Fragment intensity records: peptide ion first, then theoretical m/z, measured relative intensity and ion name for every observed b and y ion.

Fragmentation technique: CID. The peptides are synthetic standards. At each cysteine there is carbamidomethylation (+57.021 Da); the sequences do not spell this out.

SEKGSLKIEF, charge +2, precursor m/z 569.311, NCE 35
mz:166.086; I:4; annotation:y1
mz:217.082; I:6; annotation:b2
mz:245.119; I:1; annotation:b5 2+
mz:295.129; I:5; annotation:y2
mz:325.200; I:1; annotation:y5 2+
mz:345.177; I:3; annotation:b3
mz:365.708; I:1; annotation:b7 2+
mz:397.226; I:1; annotation:y7 2+
mz:402.198; I:5; annotation:b4
mz:408.213; I:7; annotation:y3
mz:422.250; I:7; annotation:b8 2+
mz:461.274; I:100; annotation:y8 2+
mz:486.772; I:71; annotation:b9 2+
mz:489.230; I:4; annotation:b5
mz:525.795; I:4; annotation:y9 2+
mz:536.308; I:14; annotation:y4
mz:602.314; I:20; annotation:b6
mz:649.392; I:7; annotation:y5
mz:730.409; I:29; annotation:b7
mz:736.424; I:8; annotation:y6
mz:793.445; I:60; annotation:y7
mz:843.493; I:42; annotation:b8
mz:921.540; I:15; annotation:y8
mz:972.536; I:13; annotation:b9
mz:1050.583; I:1; annotation:y9

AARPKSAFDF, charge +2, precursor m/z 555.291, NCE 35
mz:166.086; I:2; annotation:y1
mz:262.669; I:1; annotation:b5 2+
mz:281.113; I:9; annotation:y2
mz:299.183; I:18; annotation:b3
mz:306.185; I:2; annotation:b6 2+
mz:341.703; I:3; annotation:b7 2+
mz:357.676; I:1; annotation:y6 2+
mz:396.235; I:1; annotation:b4
mz:406.203; I:7; annotation:y7 2+
mz:415.238; I:16; annotation:b8 2+
mz:428.182; I:5; annotation:y3
mz:472.751; I:100; annotation:b9 2+
mz:484.253; I:2; annotation:y8 2+
mz:499.219; I:1; annotation:y4
mz:519.772; I:1; annotation:y9 2+
mz:524.330; I:22; annotation:b5
mz:586.251; I:1; annotation:y5
mz:611.362; I:5; annotation:b6
mz:682.399; I:16; annotation:b7
mz:714.346; I:1; annotation:y6
mz:811.398; I:8; annotation:y7
mz:829.468; I:19; annotation:b8
mz:944.495; I:3; annotation:b9
mz:967.500; I:1; annotation:y8
mz:1038.537; I:1; annotation:y9

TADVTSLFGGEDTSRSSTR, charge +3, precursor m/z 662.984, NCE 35
mz:276.167; I:1; annotation:y2
mz:288.119; I:10; annotation:b3
mz:347.186; I:1; annotation:y6 2+
mz:363.199; I:1; annotation:y3
mz:387.187; I:7; annotation:b4
mz:397.709; I:1; annotation:y7 2+
mz:450.231; I:1; annotation:y4
mz:455.223; I:2; annotation:y8 2+
mz:488.235; I:4; annotation:b5
mz:519.744; I:1; annotation:y9 2+
mz:548.255; I:6; annotation:y10 2+
mz:575.267; I:2; annotation:b6
mz:576.766; I:29; annotation:y11 2+
mz:650.300; I:37; annotation:y12 2+
mz:688.351; I:3; annotation:b7
mz:693.364; I:1; annotation:y6
mz:706.842; I:18; annotation:y13 2+
mz:750.358; I:32; annotation:y14 2+
mz:769.360; I:1; annotation:b15 2+
mz:800.882; I:71; annotation:y15 2+
mz:835.420; I:4; annotation:b8
mz:850.416; I:19; annotation:y16 2+
mz:856.392; I:2; annotation:b17 2+
mz:892.441; I:1; annotation:b9
mz:907.929; I:100; annotation:y17 2+
mz:943.448; I:4; annotation:y18 2+
mz:949.463; I:1; annotation:b10
mz:1038.481; I:1; annotation:y9
mz:1078.505; I:1; annotation:b11
mz:1095.503; I:1; annotation:y10
mz:1152.524; I:1; annotation:y11
mz:1193.532; I:1; annotation:b12
mz:1381.612; I:1; annotation:b14

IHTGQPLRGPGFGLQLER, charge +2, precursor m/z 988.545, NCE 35
mz:304.162; I:2; annotation:y2
mz:352.198; I:5; annotation:b3
mz:409.219; I:1; annotation:b4
mz:417.246; I:3; annotation:y3
mz:529.299; I:1; annotation:b10 2+
mz:537.278; I:18; annotation:b5
mz:537.291; I:18; annotation:y10 2+
mz:545.304; I:6; annotation:y4
mz:615.341; I:4; annotation:y11 2+
mz:631.344; I:6; annotation:b12 2+
mz:634.331; I:4; annotation:b6
mz:658.388; I:8; annotation:y5
mz:659.854; I:4; annotation:b13 2+
mz:715.410; I:21; annotation:y6
mz:716.396; I:11; annotation:b14 2+
mz:720.410; I:24; annotation:y13 2+
mz:747.415; I:10; annotation:b7
mz:780.426; I:19; annotation:b15 2+
mz:784.439; I:9; annotation:y14 2+
mz:812.950; I:21; annotation:y15 2+
mz:836.968; I:14; annotation:b16 2+
mz:862.478; I:17; annotation:y7
mz:863.473; I:31; annotation:y16 2+
mz:901.489; I:32; annotation:b17 2+
mz:903.516; I:54; annotation:b8
mz:919.500; I:11; annotation:y8
mz:932.003; I:19; annotation:y17 2+
mz:960.537; I:31; annotation:b9
mz:1016.552; I:33; annotation:y9
mz:1057.590; I:5; annotation:b10
mz:1073.574; I:100; annotation:y10
mz:1114.612; I:10; annotation:b11
mz:1229.675; I:8; annotation:y11
mz:1261.680; I:14; annotation:b12
mz:1318.702; I:7; annotation:b13
mz:1431.786; I:12; annotation:b14
mz:1439.812; I:6; annotation:y13
mz:1559.844; I:9; annotation:b15
mz:1624.892; I:1; annotation:y15
mz:1672.928; I:4; annotation:b16
mz:1725.939; I:1; annotation:y16
mz:1801.971; I:78; annotation:b17